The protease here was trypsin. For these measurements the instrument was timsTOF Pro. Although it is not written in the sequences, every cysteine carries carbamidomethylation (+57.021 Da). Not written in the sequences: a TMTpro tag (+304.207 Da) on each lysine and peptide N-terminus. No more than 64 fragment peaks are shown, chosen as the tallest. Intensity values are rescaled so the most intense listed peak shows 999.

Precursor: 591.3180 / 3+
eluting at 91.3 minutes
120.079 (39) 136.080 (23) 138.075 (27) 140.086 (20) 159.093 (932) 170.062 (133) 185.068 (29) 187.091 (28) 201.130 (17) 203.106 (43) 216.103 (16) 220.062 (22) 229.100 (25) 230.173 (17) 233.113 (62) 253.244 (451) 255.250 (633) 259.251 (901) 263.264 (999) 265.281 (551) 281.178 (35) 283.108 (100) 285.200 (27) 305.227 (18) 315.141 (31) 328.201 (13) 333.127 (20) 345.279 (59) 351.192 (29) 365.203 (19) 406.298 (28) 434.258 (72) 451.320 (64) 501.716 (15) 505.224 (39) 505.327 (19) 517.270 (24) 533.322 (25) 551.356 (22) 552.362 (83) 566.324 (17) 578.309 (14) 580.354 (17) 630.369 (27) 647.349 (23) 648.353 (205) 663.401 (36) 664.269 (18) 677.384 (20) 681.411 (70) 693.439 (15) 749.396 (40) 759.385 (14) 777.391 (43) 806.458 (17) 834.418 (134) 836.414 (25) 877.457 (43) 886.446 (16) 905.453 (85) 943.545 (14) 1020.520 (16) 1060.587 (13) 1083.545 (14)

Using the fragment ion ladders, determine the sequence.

With m/z 591.3180 and charge 3+, the precursor has a neutral mass of 1770.932 Da.

y fragments, read from the C-terminus, starting with one water and one proton (19.018):
y1 451.320: +432.302 = K(+304.21)
y2 552.362: +101.042 = T
y3 681.411: +129.049 = E
Taking the last y ion from MH+ leaves 1090.53 = residues left unassigned

Take a proton (1.007) as the start and read the b series from the N-terminus:
b1 434.258: +433.251 = E with the terminal +304.21
b2 533.322: +99.064 = V
b3 648.353: +115.031 = D
b4 777.391: +129.038 = E
b5 834.418: +57.027 = G
b6 905.453: +71.035 = A

Given the precursor mass, the b ion at 905.453 and the y ion at 681.411 break bonds that are 186.08 apart: W

The matching sequence is EVDEGAWETK, which has a calculated mass of 1770.929 Da.

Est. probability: 0.99
Assignments: 159.093 imm W; 648.353 b3; 834.418 b5; 905.453 b6; 552.362 y2; 434.258 b1; 681.411 y3; 451.320 y1; 777.391 b4; 877.457 a6; 749.396 a4; 663.401 y3-H2O; 533.322 b2; 505.327 a2; 759.385 b4-H2O